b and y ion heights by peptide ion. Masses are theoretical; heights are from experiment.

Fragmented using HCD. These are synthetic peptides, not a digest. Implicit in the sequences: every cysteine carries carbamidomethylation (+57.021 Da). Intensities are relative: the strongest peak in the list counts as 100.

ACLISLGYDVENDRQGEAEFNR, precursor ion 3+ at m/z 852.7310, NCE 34
175.119:13 "y1"
232.075:74 "b2"
289.162:3 "y2"
345.159:43 "b3"
436.230:9 "y3"
458.243:3 "b4"
553.771:28 "y9²⁺"
565.273:2 "y4"
611.284:1 "y10²⁺"
636.310:10 "y5"
668.305:9 "y11²⁺"
732.827:4 "y12²⁺"
765.353:2 "y6"
782.361:48 "y13²⁺"
822.374:6 "y7"
839.874:6 "y14²⁺"
921.406:13 "y15²⁺"
949.917:70 "y16²⁺"
950.433:73 "y8"
1006.459:32 "y17²⁺"
1049.975:100 "y18²⁺"
1106.517:50 "y19²⁺"
1106.534:50 "y9"
1163.059:26 "y20²⁺"

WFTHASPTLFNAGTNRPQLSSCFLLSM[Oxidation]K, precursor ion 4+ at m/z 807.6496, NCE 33
147.113:64 "y1"
294.148:42 "y2"
334.155:21 "b2"
381.180:66 "y3"
494.264:47 "y4"
643.299:39 "b5"
730.331:79 "b6"
927.964:25 "y16²⁺"
1041.515:100 "b9"
1188.584:32 "b10"
1311.121:21 "b23²⁺"

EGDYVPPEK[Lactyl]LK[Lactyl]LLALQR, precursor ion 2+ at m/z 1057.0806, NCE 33
175.119:9 "y1"
187.071:1 "b2"
302.098:24 "b3"
303.178:3 "y2"
416.262:6 "y3"
465.162:8 "b4"
487.299:9 "y4"
564.230:3 "b5"
600.383:8 "y5"
713.467:9 "y6"
726.943:12 "y11²⁺"
775.469:84 "y12²⁺"
913.583:13 "y7"
1026.667:11 "y8"
1226.783:9 "y9"
1355.826:6 "y10"
1452.878:16 "y11"
1549.931:100 "y12"
1649.000:2 "y13"

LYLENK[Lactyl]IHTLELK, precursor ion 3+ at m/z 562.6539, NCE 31
147.113:80 "y1"
195.123:3 "y3²⁺"
260.197:70 "y2"
277.155:90 "b2"
389.239:16 "y3"
390.239:6 "b3"
427.261:3 "y7²⁺"
502.324:14 "y4"
527.319:3 "y8²⁺"
584.340:38 "y9²⁺"
603.371:23 "y5"
648.862:25 "y10²⁺"
649.361:33 "b10²⁺"
705.404:100 "y11²⁺"
740.430:79 "y6"
770.424:1 "b12²⁺"
786.935:28 "y12²⁺"
833.440:3 "b6"
853.514:34 "y7"
1053.630:9 "y8"
1167.673:17 "y9"
1296.716:7 "y10"
1297.715:5 "b10"
1409.800:1 "y11"